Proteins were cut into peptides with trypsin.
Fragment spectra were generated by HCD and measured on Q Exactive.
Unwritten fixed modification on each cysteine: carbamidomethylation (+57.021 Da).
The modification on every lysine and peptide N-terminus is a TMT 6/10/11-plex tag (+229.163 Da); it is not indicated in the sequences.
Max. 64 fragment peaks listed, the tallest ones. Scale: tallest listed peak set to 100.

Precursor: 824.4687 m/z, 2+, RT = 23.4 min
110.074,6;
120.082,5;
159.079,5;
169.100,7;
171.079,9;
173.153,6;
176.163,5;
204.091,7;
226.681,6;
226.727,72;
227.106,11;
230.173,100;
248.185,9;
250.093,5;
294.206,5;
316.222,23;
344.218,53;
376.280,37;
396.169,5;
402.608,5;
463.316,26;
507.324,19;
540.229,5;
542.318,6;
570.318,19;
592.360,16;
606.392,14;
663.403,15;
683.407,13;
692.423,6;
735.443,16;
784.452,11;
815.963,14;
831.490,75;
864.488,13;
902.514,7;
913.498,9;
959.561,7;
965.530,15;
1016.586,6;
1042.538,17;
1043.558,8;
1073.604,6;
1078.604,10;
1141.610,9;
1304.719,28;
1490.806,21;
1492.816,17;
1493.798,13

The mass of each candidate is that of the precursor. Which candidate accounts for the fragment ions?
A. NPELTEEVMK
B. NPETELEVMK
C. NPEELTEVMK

The answer is A.

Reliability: secure, 99%
Peaks accounted for: 376.280 -> y1, 507.324 -> y2, 606.392 -> y3, 735.443 -> y4, 864.488 -> y5, 965.530 -> y6, 1078.604 -> y7, 1304.719 -> y9, 344.218 -> b1, 570.318 -> b3, 683.407 -> b4, 784.452 -> b5, 913.498 -> b6, 1042.538 -> b7, 1141.610 -> b8, 316.222 -> a1, 542.318 -> a3, 815.963 -> prec-NH3++, 230.173 -> intact tag, 1043.558 -> b7 M+1